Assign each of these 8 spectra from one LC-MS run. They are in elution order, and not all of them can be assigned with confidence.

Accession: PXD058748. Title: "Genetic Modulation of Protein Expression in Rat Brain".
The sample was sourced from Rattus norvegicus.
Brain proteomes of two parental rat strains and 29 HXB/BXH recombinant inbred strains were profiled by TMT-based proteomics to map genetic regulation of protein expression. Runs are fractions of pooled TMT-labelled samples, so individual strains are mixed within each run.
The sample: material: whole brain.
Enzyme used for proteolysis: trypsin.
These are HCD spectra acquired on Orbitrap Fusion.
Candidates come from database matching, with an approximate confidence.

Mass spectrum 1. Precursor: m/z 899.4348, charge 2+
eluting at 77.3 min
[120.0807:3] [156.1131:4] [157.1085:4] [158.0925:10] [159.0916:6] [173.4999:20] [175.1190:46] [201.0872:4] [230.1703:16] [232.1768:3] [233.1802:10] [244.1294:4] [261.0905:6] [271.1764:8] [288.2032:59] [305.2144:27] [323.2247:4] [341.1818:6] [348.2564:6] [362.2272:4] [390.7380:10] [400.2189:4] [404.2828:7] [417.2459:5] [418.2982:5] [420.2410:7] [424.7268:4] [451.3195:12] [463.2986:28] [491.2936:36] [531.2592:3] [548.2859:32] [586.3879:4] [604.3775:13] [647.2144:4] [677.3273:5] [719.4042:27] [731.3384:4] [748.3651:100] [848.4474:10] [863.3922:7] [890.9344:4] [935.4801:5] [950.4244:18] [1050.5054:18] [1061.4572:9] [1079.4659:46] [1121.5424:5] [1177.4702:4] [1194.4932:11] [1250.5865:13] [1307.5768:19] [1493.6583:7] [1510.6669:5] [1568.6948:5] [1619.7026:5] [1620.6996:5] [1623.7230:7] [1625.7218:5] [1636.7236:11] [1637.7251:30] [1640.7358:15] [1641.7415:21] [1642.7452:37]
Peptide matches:
* [TMTpro]-WLDESDAEMELR | high
Matched intensity: 68% | Bonds covered: 11 of 11 | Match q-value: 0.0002 | Species: Rattus norvegicus | Precursor neutral mass: 1796.855 Da
Matched peaks: 175.1190 -> y1, 288.2032 -> y2, 417.2459 -> y3, 548.2859 -> y4, 677.3273 -> y5, 748.3651 -> y6, 863.3922 -> y7, 950.4244 -> y8, 1079.4659 -> y9, 1194.4932 -> y10, 1307.5768 -> y11, 491.2936 -> b1, 604.3775 -> b2, 719.4042 -> b3, 848.4474 -> b4, 935.4801 -> b5, 1050.5054 -> b6, 1121.5424 -> b7, 1250.5865 -> b8, 1510.6669 -> b10, 157.1085 -> y1-H2O, 158.0925 -> y1-NH3, 271.1764 -> y2-NH3, 400.2189 -> y3-NH3, 531.2592 -> y4-NH3, 731.3384 -> y6-NH3, 1061.4572 -> y9-H2O, 1177.4702 -> y10-NH3, 463.2986 -> a1, 201.0872 -> internal-AE, 261.0905 -> internal-EM, 159.0916 -> imm W, 305.2144 -> intact tag

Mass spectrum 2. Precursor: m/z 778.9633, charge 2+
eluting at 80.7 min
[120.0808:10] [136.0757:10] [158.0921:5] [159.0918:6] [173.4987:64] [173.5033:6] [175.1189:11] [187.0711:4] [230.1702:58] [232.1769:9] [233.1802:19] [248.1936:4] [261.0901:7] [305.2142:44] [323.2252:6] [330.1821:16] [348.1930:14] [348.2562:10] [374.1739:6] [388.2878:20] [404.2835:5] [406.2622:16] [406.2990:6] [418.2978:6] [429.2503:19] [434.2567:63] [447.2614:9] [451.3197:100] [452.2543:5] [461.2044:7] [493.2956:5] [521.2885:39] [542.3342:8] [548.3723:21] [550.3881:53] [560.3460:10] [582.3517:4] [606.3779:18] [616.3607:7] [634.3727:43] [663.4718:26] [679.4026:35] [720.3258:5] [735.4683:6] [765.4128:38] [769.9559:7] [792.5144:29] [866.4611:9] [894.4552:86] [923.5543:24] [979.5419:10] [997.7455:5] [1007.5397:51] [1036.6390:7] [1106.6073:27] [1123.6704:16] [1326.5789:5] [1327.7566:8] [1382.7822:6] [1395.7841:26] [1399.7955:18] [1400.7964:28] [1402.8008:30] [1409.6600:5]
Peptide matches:
* [TMTpro]-TIDMELVK[TMTpro] | medium
* [TMTpro]-TDIMELVK[TMTpro] | very low
Precursor neutral mass: 1555.912 Da
Matched peaks (first sequence): 451.3197 -> y1, 550.3881 -> y2, 663.4718 -> y3, 792.5144 -> y4, 923.5543 -> y5, 406.2622 -> b1, 634.3727 -> b3, 765.4128 -> b4, 894.4552 -> b5, 1007.5397 -> b6, 1106.6073 -> b7, 616.3607 -> b3-H2O, 606.3779 -> a3, 866.4611 -> a5, 979.5419 -> a6, 769.9559 -> precursor-H2O^2, 261.0901 -> internal-ME, 374.1739 -> internal-MEL, 305.2142 -> intact tag

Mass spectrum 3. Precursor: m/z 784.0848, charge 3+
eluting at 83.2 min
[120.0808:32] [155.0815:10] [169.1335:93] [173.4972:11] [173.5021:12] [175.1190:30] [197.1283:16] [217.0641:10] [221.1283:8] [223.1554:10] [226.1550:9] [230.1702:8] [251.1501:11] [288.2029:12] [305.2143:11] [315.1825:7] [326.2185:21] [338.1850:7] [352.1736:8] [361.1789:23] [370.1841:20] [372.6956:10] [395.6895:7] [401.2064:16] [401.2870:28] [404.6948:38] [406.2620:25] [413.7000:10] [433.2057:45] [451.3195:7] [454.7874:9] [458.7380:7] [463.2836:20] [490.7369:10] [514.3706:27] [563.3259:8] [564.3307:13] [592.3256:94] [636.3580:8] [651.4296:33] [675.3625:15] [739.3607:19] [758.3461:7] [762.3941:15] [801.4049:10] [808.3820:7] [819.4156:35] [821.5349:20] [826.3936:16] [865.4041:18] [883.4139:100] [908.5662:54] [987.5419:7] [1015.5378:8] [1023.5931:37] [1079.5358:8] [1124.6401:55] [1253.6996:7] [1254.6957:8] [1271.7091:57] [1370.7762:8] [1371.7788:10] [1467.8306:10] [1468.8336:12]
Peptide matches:
* [TMTpro]-TGEM[Oxidation]SGPVFTDSGIHIILR | high
Matched intensity: 77% | Bonds covered: 17 of 18 | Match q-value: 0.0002 | Species: Rattus norvegicus | Precursor neutral mass: 2349.233 Da
Matched peaks: 175.1190 -> y1, 288.2029 -> y2, 401.2870 -> y3, 514.3706 -> y4, 651.4296 -> y5, 326.2185 -> y5^2, 821.5349 -> y7, 908.5662 -> y8, 454.7874 -> y8^2, 1023.5931 -> y9, 1124.6401 -> y10, 1271.7091 -> y11, 636.3580 -> y11^2, 1370.7762 -> y12, 1467.8306 -> y13, 406.2620 -> b1, 463.2836 -> b2, 592.3256 -> b3, 739.3607 -> b4, 826.3936 -> b5, 883.4139 -> b6, 1079.5358 -> b8, 1253.6996 -> y11-H2O, 675.3625 -> b4-CH4SO, 762.3941 -> b5-CH4SO, 808.3820 -> b5-H2O, 819.4156 -> b6-CH4SO, 865.4041 -> b6-H2O, 1015.5378 -> b8-CH4SO, 564.3307 -> a3, 155.0815 -> internal-GP, 169.1335 -> internal-PV-CO, 197.1283 -> internal-PV, 223.1554 -> internal-IH-CO, 251.1501 -> internal-IH, 120.0808 -> imm F, 305.2143 -> intact tag, 1254.6957 -> y11-H2O+i, 1371.7788 -> y12+i, 1468.8336 -> y13+i

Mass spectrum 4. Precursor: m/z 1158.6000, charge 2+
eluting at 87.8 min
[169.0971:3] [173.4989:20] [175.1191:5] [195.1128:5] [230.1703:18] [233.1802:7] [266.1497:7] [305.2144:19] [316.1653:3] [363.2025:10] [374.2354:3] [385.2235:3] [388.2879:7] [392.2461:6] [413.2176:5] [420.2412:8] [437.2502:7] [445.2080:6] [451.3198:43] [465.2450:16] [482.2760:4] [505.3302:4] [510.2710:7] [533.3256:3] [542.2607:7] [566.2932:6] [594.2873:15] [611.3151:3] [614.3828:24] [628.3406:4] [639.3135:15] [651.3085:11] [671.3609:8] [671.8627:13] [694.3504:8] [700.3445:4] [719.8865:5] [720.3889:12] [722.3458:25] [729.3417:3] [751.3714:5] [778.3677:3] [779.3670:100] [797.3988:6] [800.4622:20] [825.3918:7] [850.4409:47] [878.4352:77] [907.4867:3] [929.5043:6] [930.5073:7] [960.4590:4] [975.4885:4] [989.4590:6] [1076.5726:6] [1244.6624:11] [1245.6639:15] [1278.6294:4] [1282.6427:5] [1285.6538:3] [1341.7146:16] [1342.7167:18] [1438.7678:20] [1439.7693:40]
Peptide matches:
* [TMTpro]-C[Carbamidomethyl]EGAGVPPPAFEWYK[TMTpro] | high
Matched intensity: 76% | Bonds covered: 13 of 14 | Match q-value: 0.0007 | Species: Rattus norvegicus | Precursor neutral mass: 2315.185 Da
Matched peaks: 451.3198 -> y1, 614.3828 -> y2, 800.4622 -> y3, 929.5043 -> y4, 1076.5726 -> y5, 1244.6624 -> y7, 1341.7146 -> y8, 671.3609 -> y8^2, 1438.7678 -> y9, 719.8865 -> y9^2, 465.2450 -> b1, 594.2873 -> b2, 651.3085 -> b3, 722.3458 -> b4, 779.3670 -> b5, 878.4352 -> b6, 975.4885 -> b7, 437.2502 -> a1, 566.2932 -> a2, 694.3504 -> a4, 751.3714 -> a5, 850.4409 -> a6, 169.0971 -> internal-PA, 195.1128 -> internal-PP, 266.1497 -> internal-PPA, 316.1653 -> internal-PAF, 363.2025 -> internal-PPPA, 413.2176 -> internal-PPAF, 445.2080 -> internal-PAFE, 510.2710 -> internal-PPPAF, 542.2607 -> internal-PPAFE, 639.3135 -> internal-PPPAFE, 305.2144 -> intact tag, 671.8627 -> y8^2+i, 930.5073 -> y4+i, 1245.6639 -> y7+i, 1342.7167 -> y8+i

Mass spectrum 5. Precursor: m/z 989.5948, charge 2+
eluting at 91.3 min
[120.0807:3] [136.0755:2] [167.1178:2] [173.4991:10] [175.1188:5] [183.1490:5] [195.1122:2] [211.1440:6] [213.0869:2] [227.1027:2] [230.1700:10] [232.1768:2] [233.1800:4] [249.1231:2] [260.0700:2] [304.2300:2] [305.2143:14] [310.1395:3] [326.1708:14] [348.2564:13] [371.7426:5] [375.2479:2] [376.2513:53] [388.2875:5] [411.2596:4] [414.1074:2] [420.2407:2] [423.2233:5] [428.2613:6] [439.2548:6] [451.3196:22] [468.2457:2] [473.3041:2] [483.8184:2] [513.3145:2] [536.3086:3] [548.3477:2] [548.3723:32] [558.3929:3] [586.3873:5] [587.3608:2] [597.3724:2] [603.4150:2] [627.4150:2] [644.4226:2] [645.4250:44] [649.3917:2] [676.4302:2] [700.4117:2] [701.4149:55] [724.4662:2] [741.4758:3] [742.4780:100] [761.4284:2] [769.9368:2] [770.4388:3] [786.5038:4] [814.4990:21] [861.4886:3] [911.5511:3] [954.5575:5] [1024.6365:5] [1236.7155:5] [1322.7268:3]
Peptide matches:
* [TMTpro]-APLDIPIPDPPPK[TMTpro] | high
Matched intensity: 81% | Bonds covered: 11 of 12 | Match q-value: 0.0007 | Precursor neutral mass: 1977.175 Da
Matched peaks: 451.3196 -> y1, 548.3723 -> y2, 645.4250 -> y3, 742.4780 -> y4, 954.5575 -> y6, 376.2513 -> b1, 473.3041 -> b2, 586.3873 -> b3, 701.4149 -> b4, 814.4990 -> b5, 911.5511 -> b6, 1024.6365 -> b7, 1236.7155 -> b9, 627.4150 -> y3-H2O, 724.4662 -> y4-H2O, 348.2564 -> a1, 558.3929 -> a3, 786.5038 -> a5, 167.1178 -> internal-PP-CO, 183.1490 -> internal-PL-CO, 195.1122 -> internal-PP, 211.1440 -> internal-PL, 213.0869 -> internal-PD, 310.1395 -> internal-PDP, 326.1708 -> internal-PLD, 423.2233 -> internal-PIPD, 439.2548 -> internal-PLDI, 536.3086 -> internal-PLDIP, 649.3917 -> internal-PLDIPI, 305.2143 -> intact tag

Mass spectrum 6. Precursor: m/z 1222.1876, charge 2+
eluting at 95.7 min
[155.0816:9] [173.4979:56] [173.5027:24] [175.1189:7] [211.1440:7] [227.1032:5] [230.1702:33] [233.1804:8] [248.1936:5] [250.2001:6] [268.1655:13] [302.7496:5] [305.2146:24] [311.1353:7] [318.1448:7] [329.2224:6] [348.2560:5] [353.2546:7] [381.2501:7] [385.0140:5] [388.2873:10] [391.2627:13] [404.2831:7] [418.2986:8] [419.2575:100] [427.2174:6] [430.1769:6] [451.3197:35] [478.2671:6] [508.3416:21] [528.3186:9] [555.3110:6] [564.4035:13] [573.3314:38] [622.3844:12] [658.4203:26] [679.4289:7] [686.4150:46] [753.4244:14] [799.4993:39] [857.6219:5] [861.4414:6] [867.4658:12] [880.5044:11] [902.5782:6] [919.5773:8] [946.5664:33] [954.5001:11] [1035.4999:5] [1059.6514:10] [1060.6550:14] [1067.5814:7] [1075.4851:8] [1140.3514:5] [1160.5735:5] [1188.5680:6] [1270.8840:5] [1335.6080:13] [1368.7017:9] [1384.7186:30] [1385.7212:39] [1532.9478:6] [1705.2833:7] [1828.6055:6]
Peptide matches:
* [TMTpro]-NPGIIFIPGYLSNMNGK[TMTpro] | high
Matched intensity: 60% | Bonds covered: 13 of 16 | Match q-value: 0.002 | Species: Rattus norvegicus | Precursor neutral mass: 2442.361 Da
Matched peaks: 451.3197 -> y1, 508.3416 -> y2, 622.3844 -> y3, 753.4244 -> y4, 867.4658 -> y5, 954.5001 -> y6, 1067.5814 -> y7, 1384.7186 -> y10, 419.2575 -> b1, 573.3314 -> b3, 686.4150 -> b4, 799.4993 -> b5, 946.5664 -> b6, 1059.6514 -> b7, 391.2627 -> a1, 658.4203 -> a4, 155.0816 -> internal-PG, 211.1440 -> internal-IP, 268.1655 -> internal-PGI, 318.1448 -> internal-PGY, 381.2501 -> internal-PGII, 528.3186 -> internal-PGIIF, 305.2146 -> intact tag, 1385.7212 -> y10+i

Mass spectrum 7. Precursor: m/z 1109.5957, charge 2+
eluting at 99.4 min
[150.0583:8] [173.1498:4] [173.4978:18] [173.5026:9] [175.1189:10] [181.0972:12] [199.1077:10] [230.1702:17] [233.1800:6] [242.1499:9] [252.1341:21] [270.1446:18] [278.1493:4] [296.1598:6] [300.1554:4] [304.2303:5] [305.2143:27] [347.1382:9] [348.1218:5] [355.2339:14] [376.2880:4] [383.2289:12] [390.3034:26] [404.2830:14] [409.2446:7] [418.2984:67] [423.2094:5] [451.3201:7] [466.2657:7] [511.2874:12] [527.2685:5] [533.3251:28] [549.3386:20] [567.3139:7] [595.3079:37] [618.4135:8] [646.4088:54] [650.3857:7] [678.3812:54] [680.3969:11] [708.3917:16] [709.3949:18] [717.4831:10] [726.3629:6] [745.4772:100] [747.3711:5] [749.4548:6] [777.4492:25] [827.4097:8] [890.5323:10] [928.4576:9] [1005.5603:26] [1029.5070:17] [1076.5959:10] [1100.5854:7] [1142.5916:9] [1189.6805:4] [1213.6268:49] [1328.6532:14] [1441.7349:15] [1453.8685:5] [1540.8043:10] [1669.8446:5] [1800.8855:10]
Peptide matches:
* [TMTpro]-IMEVIDAITTTAQSHQR | high
Matched intensity: 46% | Bonds covered: 13 of 16 | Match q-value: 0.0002 | Species: Rattus norvegicus | Precursor neutral mass: 2217.177 Da
Matched peaks: 175.1189 -> y1, 527.2685 -> y4, 726.3629 -> y6, 827.4097 -> y7, 928.4576 -> y8, 1029.5070 -> y9, 1142.5916 -> y10, 1213.6268 -> y11, 1328.6532 -> y12, 1441.7349 -> y13, 1540.8043 -> y14, 1669.8446 -> y15, 1800.8855 -> y16, 418.2984 -> b1, 549.3386 -> b2, 678.3812 -> b3, 777.4492 -> b4, 890.5323 -> b5, 1005.5603 -> b6, 1076.5959 -> b7, 1189.6805 -> b8, 423.2094 -> y3-NH3, 390.3034 -> a1, 650.3857 -> a3, 749.4548 -> a4, 1100.5854 -> precursor-H2O^2, 300.1554 -> internal-IDA, 305.2143 -> intact tag

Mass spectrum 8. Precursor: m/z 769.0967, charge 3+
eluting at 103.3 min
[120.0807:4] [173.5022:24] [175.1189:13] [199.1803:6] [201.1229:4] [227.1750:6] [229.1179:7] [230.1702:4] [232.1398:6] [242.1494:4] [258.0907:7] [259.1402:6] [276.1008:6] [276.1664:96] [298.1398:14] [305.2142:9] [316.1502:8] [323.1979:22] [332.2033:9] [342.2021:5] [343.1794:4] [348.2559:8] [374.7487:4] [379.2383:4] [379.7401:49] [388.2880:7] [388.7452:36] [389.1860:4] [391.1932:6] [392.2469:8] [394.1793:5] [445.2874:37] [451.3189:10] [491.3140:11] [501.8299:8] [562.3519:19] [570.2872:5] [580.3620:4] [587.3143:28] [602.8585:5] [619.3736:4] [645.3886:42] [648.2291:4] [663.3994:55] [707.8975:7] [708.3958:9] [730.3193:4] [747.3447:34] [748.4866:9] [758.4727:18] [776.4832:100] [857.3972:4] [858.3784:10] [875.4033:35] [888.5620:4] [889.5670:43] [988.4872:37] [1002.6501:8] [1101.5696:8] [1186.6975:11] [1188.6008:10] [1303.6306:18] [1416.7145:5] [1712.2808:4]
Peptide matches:
* [TMTpro]-SVATLILDSLLQC[Carbamidomethyl]PVDTR | high
Matched intensity: 71% | Bonds covered: 16 of 17 | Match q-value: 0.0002 | Species: Rattus norvegicus | Precursor neutral mass: 2304.268 Da
Matched peaks: 175.1189 -> y1, 276.1664 -> y2, 391.1932 -> y3, 587.3143 -> y5, 747.3447 -> y6, 875.4033 -> y7, 988.4872 -> y8, 1101.5696 -> y9, 1188.6008 -> y10, 1303.6306 -> y11, 1416.7145 -> y12, 392.2469 -> b1, 491.3140 -> b2, 562.3519 -> b3, 663.3994 -> b4, 776.4832 -> b5, 889.5670 -> b6, 1002.6501 -> b7, 259.1402 -> y2-NH3, 570.2872 -> y5-NH3, 730.3193 -> y6-NH3, 857.3972 -> y7-H2O, 858.3784 -> y7-NH3, 645.3886 -> b4-H2O, 758.4727 -> b5-H2O, 1186.6975 -> b9-H2O, 748.4866 -> a5, 199.1803 -> internal-LI-CO, 201.1229 -> internal-SL, 227.1750 -> internal-LI, 229.1179 -> internal-LD, 242.1494 -> internal-LQ, 258.0907 -> internal-C[Carbamidomethyl]P, 298.1398 -> internal-LDS-H2O, 316.1502 -> internal-LDS, 342.2021 -> internal-ILD, 305.2142 -> intact tag